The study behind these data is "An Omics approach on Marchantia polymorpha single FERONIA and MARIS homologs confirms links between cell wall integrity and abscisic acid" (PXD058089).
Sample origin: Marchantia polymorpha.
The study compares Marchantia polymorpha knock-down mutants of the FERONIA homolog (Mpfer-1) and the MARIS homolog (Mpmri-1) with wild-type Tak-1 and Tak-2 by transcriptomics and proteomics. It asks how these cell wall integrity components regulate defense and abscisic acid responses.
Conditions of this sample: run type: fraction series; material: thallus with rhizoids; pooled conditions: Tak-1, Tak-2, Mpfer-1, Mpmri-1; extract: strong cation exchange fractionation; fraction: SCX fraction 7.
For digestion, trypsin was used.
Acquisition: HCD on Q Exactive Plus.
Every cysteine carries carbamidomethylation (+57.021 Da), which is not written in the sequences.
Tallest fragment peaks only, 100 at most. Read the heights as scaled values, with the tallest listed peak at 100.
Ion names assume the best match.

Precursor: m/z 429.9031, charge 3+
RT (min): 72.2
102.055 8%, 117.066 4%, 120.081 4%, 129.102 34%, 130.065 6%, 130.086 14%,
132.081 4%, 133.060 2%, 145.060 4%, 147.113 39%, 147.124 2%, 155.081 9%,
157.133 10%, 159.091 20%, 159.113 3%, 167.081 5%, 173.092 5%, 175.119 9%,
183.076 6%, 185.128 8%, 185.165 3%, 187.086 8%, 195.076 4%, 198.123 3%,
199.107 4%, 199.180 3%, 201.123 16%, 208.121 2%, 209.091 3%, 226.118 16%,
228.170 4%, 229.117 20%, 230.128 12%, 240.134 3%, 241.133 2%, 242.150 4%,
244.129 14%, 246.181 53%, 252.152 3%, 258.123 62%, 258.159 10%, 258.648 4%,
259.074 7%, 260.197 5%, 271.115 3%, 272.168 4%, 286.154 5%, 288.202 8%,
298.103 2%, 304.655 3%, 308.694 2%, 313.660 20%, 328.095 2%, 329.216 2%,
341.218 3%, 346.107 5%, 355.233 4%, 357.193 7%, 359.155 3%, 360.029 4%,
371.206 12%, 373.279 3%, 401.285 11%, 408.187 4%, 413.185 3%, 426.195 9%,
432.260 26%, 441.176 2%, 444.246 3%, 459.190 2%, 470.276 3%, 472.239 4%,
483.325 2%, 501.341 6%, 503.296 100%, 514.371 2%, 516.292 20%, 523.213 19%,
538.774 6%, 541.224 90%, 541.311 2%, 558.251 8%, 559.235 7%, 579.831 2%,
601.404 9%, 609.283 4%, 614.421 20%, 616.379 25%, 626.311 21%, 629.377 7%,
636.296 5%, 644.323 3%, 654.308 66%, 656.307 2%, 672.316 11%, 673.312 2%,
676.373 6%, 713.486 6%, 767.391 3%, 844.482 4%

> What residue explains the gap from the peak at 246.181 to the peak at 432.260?
The interval measures 186.079 and matches tryptophan (W), residue mass 186.079.

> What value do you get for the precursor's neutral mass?
M = (m/z − 1.00728) × 3 = 1286.687 Da.

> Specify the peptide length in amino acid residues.
11 residues.

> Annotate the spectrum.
{"a1": 102.055, "y1-H2O": 129.102, "y1-NH3": 130.086, "y1": 147.113, "int IA-CO": 157.133, "imm(W)": 159.091, "a2": 173.092, "b2-H2O": 183.076, "int IA": 185.128, "int DI-CO": 201.123, "y3-NH3²⁺": 208.121, "y2-H2O": 228.170, "int DI": 229.117, "int AW-CO": 230.128, "int DK": 244.129, "y2": 246.181, "y4²⁺": 252.152, "int AW": 258.123, "int WV-CO": 258.159, "b5-H2O²⁺": 271.115, "int WV": 286.154, "b3-H2O": 298.103, "y5²⁺": 308.694, "int AWV": 357.193, "int DKD": 359.155, "int IAW": 371.206, "b4-H2O": 426.195, "y3": 432.260, "int IAWV": 470.276, "int DKDI": 472.239, "y4": 503.296, "b5-H2O": 541.224, "b5": 559.235, "y10²⁺": 579.831, "y5": 616.379, "a6": 644.323, "b6-H2O": 654.308, "b6": 672.316, "b7-H2O": 767.391}

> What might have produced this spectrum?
{"EADKDIIAWVK": "high"}